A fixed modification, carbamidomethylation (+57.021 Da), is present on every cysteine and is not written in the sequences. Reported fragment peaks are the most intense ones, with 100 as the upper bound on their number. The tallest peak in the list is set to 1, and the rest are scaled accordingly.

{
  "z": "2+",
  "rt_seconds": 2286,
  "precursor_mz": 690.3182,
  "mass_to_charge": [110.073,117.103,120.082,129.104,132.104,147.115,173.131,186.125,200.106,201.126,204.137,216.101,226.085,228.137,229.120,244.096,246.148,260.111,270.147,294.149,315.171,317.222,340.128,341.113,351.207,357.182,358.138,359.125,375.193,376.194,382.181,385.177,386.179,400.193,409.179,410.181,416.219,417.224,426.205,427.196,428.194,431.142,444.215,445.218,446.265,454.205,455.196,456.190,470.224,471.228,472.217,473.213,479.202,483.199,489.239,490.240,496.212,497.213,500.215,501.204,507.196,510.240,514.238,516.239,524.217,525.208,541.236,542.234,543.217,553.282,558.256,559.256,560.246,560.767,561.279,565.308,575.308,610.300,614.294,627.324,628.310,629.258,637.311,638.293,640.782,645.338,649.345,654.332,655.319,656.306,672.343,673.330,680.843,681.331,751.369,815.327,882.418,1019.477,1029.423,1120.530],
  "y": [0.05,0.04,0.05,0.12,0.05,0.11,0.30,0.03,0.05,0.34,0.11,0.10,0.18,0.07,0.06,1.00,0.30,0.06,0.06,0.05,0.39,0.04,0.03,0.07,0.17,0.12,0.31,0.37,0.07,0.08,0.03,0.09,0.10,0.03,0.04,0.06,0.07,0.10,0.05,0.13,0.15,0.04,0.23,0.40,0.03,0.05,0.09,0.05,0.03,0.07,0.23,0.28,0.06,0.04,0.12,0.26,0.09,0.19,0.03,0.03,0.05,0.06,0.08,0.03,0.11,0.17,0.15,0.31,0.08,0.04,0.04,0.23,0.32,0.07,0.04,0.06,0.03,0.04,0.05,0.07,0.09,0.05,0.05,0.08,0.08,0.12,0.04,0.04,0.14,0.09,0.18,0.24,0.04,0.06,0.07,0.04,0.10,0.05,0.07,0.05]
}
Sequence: VCTHMADVDFGK
Conf.: 90%
Next best: -
Modified residues: only the fixed ones | Monoisotopic mass: 1378.6010 Da | Precursor mass error: +15.1 ppm | Cleavages seen: 9 of 11 | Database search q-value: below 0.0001 | Residues the ladder does not order: A6-D7, V8-D9
Interpreted peaks: 110.073 (imm H); 120.082 (imm F); 129.104 (y1-H2O); 147.115 (y1); 186.125 (y2-H2O); 204.137 (y2); 260.111 (b2); 351.207 (y3); 376.194 (y7++); 510.240 (y9++); 560.767 (y10++); 565.308 (y5); 629.258 (b5); 640.782 (y11++); 751.369 (y7); 815.327 (b7); 882.418 (y8); 1019.477 (y9); 1029.423 (b9); 1120.530 (y10)

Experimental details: Sample conditions: material: bacterial cells; medium: meat simulation medium; time: exponential growth phase. The protease used was trypsin. Measured on Q Exactive HF-X (HCD).